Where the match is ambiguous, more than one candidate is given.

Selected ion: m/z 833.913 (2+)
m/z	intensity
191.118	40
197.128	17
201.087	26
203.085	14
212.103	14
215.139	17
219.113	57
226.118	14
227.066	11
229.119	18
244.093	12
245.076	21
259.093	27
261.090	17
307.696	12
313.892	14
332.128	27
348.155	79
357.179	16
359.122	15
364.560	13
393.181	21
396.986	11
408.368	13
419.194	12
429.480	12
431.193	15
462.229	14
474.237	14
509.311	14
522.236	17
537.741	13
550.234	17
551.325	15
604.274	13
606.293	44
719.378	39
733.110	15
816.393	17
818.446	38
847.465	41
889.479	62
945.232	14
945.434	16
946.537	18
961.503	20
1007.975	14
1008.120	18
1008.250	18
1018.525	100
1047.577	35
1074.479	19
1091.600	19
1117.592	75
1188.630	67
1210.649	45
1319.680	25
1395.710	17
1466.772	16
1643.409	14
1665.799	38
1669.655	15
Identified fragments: 1018.525 [y9], 348.155 [b3], 1117.592 [y10], 1188.630 [y11], 889.479 [y8], 219.113 [b2], 606.293 [y5], 191.118 [a2], 719.378 [y6], 818.446 [y7], 332.128 [internal AEM], 201.087 [internal AE], 1319.680 [y12], 393.181 [y3], 229.119 [internal VE], 522.236 [a5], 261.090 [internal EM], 550.234 [b5], 431.193 [internal EMAV], 474.237 [y4-H2O], 203.085 [internal MA]
ID: FAEMAVEAVINVMDK (near certain)
Mods: none; Molecular formula: C73H119N17O23S2; Explained intensity: 53%; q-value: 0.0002; Source protein: T-complex protein 1 subunit epsilon (CCT5, P40413); Position in protein: 200-214

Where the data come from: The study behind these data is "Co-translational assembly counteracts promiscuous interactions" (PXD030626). Organism(s): Saccharomyces cerevisiae. Experimental condition: material: affinity pull-down eluate. enzyme=trypsin. The measurements were made on Orbitrap Fusion Lumos. Multiply charged fragments may be listed at their singly charged m/z, since the data were charge-deconvoluted.